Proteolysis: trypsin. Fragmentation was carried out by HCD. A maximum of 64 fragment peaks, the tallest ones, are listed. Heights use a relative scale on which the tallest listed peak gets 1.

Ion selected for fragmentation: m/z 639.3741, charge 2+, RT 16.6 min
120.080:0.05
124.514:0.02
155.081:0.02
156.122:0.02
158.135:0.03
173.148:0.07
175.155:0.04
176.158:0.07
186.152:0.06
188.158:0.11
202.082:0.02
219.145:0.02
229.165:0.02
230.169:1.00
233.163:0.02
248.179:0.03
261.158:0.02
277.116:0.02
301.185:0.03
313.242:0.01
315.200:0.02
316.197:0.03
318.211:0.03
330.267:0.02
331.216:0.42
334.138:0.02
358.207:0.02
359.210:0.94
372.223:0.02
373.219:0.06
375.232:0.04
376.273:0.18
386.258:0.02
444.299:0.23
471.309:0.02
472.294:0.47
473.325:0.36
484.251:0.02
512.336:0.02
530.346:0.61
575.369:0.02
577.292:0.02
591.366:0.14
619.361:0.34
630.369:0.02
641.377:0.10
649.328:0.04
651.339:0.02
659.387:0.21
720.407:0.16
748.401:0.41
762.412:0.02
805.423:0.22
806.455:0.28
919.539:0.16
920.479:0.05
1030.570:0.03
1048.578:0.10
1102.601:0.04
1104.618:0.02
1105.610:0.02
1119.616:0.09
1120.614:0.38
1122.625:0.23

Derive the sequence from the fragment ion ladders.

With m/z 639.3741 and charge 2+, the precursor has a neutral mass of 1276.734 Da.

We read the y series from the C-terminus, starting from water plus a proton (19.018):
y1 376.273: +357.255 = K(+229.16)
y2 473.325: +97.052 = P
y3 530.346: +57.021 = G
y4 659.387: +129.041 = E
y5 806.455: +147.068 = F
y6 919.539: +113.084 = L/I
Gap between the last y ion and the whole peptide (MH+): 358.20 = E with the terminal +229.16

Here is the b series, read from the N-terminus and starting from a proton (1.007):
b1 359.210: +358.203 = E with the terminal +229.16
b2 472.294: +113.084 = L/I
b3 619.361: +147.067 = F
b4 748.401: +129.040 = E
b5 805.423: +57.022 = G
Mass difference, last b ion to MH+ minus H2O: 454.31 = a gap (could be K(+229.16) + P, in either order)

Matched peptide: [TMT6plex]-EIFEGPK[TMT6plex]. Calculated mass: 1276.743 Da. Caveat: nothing in these steps tells L from I.

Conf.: confident, 99%
Peaks accounted for:
  230.169 whole tag
  359.210 b1
  530.346 y3
  472.294 b2
  331.216 a1
  748.401 b4
  473.325 y2
  619.361 b3
  806.455 y5
  444.299 a2
  805.423 b5
  659.387 y4
  376.273 y1
  720.407 a4
  919.539 y6
  591.366 a3
  641.377 y4-H2O
  120.080 F immonium
  155.081 internal GP
  630.369 parent-H2O++
  233.163 internal IF-CO
  334.138 internal FEG
  512.336 y3-H2O
  277.116 internal FE
  261.158 internal IF